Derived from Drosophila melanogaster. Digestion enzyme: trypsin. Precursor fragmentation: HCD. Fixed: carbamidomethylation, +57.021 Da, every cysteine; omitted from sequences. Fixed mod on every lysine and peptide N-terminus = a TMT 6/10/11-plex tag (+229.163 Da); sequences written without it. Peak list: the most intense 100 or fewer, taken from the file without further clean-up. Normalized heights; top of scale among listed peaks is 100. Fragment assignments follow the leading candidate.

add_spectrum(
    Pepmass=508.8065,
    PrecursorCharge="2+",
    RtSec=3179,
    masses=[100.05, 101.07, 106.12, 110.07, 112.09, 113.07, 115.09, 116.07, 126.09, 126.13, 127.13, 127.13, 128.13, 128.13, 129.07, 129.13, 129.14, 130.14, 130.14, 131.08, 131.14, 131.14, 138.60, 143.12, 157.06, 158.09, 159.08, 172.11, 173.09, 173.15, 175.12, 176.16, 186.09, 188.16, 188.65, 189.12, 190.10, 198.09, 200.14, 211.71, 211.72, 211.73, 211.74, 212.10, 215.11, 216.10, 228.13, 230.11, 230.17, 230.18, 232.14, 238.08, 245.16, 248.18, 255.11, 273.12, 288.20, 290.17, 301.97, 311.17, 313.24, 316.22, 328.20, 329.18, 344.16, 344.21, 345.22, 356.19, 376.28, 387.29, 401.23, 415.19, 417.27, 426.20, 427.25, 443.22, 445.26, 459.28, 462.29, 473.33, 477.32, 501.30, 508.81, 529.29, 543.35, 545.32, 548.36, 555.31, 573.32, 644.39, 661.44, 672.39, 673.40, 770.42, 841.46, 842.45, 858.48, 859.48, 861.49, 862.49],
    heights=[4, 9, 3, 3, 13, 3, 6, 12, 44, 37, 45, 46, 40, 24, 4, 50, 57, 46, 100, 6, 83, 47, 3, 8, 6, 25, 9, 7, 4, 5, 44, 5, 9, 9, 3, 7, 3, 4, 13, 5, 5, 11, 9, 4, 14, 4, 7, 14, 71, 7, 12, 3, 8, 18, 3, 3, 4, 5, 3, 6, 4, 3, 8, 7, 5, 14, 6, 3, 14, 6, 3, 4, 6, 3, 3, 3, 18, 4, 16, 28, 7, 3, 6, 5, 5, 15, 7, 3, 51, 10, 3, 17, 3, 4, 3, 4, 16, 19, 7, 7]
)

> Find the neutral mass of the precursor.
The m/z less the proton mass (1.00728), all multiplied by 2, is 1015.598 Da.

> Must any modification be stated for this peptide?
No.

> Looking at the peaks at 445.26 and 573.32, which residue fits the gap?
For a gap of 128.06, the match is glutamine (Q), with residue mass 128.06.

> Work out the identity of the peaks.
175.12 y1
232.14 y2
345.22 y3
673.40 y6
344.21 b1
445.26 b2
573.32 b3
672.39 b4
158.09 y1-NH3
215.11 y2-NH3
328.20 y3-NH3
427.25 b2-H2O
555.31 b3-H2O
316.22 a1
417.27 a2
545.32 a3
644.39 a4
508.81 precursor++
311.17 internal TQV-H2O
329.18 internal TQV
101.07 imm Q
112.09 imm R-NH3
230.17 intact tag
126.13 reporter
127.13 reporter
127.13 reporter
128.13 reporter
128.13 reporter
129.13 reporter
129.14 reporter
130.14 reporter
130.14 reporter
131.14 reporter
131.14 reporter

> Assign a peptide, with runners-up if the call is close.
NTQVIGR
Assignment confidence: firm

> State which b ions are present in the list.
b1, b2, b3 and b4.